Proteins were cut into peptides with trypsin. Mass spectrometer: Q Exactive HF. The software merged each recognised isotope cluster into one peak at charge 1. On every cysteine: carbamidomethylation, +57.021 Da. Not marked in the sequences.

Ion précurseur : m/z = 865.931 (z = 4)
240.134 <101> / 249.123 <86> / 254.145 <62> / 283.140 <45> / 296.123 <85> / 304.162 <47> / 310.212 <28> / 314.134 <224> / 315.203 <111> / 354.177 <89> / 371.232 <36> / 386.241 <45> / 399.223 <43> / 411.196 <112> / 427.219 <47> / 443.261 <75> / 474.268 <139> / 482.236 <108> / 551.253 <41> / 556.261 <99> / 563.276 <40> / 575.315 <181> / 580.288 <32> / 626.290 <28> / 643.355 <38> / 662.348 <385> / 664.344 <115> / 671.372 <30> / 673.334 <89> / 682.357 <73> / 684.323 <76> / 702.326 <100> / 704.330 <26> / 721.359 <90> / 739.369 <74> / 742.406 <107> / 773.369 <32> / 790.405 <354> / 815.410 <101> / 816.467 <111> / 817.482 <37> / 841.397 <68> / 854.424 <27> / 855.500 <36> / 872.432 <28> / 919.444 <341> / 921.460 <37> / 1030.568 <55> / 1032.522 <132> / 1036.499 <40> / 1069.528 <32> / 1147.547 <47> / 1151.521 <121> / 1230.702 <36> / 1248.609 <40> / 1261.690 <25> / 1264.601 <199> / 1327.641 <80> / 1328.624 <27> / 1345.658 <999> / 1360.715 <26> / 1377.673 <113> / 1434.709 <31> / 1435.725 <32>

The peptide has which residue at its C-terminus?
Arginine (R).

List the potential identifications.
TFSQVKTEDDLIGPGAQAGSIPTDLEQSTGLER
Conf.: 0.99

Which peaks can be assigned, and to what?
249.123 b2; 283.140 internal-GPGA; 296.123 internal-PTD-H2O; 304.162 y2; 314.134 internal-PTD; 354.177 internal-PGAQ; 399.223 internal-DLIG; 427.219 internal-IPTD; 443.261 internal-SQVK; 474.268 y4; 482.236 internal-PGAQAG; 556.261 internal-PTDLE; 563.276 b5; 575.315 y5; 662.348 y6; 673.334 y12 2+; 684.323 internal-PTDLEQ; 721.359 y13-NH3 2+; 773.369 y7-NH3; 790.405 y7; 919.444 y8; 921.460 b8; 1032.522 y9; 1036.499 b9; 1147.547 y10; 1151.521 b10; 1248.609 y11; 1264.601 b11; 1327.641 y12-H2O; 1328.624 y12-NH3; 1345.658 y12; 1377.673 b12; 1434.709 b13; 1435.725 b13 isotope

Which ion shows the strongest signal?
At m/z 1345.658: y12, corresponding to the last 12 residues (PTDLEQSTGLER), charge 1+.

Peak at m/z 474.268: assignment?
What appears at m/z 474.268 is y4, namely the last 4 residues (GLER), charge 1+.

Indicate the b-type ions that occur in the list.
b2, b5, b8, b9, b10, b11, b12 and b13.